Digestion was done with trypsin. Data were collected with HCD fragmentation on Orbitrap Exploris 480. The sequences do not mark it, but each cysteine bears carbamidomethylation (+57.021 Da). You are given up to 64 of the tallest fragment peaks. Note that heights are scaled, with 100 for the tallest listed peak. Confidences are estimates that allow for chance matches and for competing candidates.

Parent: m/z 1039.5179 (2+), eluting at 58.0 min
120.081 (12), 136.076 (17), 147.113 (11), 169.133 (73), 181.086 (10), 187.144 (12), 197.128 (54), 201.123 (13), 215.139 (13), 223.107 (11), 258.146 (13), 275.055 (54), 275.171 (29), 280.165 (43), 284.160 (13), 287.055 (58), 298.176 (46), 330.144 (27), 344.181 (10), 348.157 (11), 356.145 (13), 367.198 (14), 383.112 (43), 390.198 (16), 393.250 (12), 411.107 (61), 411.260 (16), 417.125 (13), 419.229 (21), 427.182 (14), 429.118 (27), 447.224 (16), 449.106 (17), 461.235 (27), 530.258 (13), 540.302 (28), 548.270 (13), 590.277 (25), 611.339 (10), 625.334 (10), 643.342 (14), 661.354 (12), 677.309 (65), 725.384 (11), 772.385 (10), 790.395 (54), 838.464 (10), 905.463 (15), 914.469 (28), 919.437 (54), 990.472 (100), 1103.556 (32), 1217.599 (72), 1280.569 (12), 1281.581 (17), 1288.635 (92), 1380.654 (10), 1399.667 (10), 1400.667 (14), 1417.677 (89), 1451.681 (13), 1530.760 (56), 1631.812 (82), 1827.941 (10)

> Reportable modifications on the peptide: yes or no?
No.

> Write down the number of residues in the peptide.
The peptide is 19 residues long.

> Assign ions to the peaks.
147.113 [y1]; 275.171 [y2]; 390.198 [y3]; 461.235 [y4]; 590.277 [y5]; 677.309 [y6]; 919.437 [y8]; 990.472 [y9]; 1103.556 [y10]; 1217.599 [y11]; 1417.677 [y13]; 1530.760 [y14]; 1631.812 [y15]; 1827.941 [y17]; 914.469 [y17++]; 348.157 [b3]; 447.224 [b4]; 548.270 [b5]; 661.354 [b6]; 790.395 [b7]; 1288.635 [b12]; 258.146 [y2-NH3]; 1399.667 [y13-H2O]; 905.463 [y17-H2O++]; 330.144 [b3-H2O]; 530.258 [b5-H2O]; 643.342 [b6-H2O]; 772.385 [b7-H2O]; 223.107 [a2]; 419.229 [a4]; 169.133 [int. PV-CO]; 187.144 [int. TL-CO]; 197.128 [int. PV]; 201.123 [int. VT]; 215.139 [int. TL]; 280.165 [int. PVT-H2O]; 284.160 [int. SPV]; 298.176 [int. PVT]; 344.181 [int. TLE]; 411.260 [int. PVTL]; 540.302 [int. PVTLE]; 611.339 [int. PVTLEA]; 136.076 [imm Y]; 1400.667 [y13-H2O isotope]

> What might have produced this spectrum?
1. YSPVTLEANLAELSEADQK - very high, 99%

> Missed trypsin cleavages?
Missed sites: 0.

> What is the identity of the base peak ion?
m/z 990.472 is labelled y9, which refers to the last 9 residues (AELSEADQK), charge 1+.

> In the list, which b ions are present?
b3, b4, b5, b6, b7 and b12.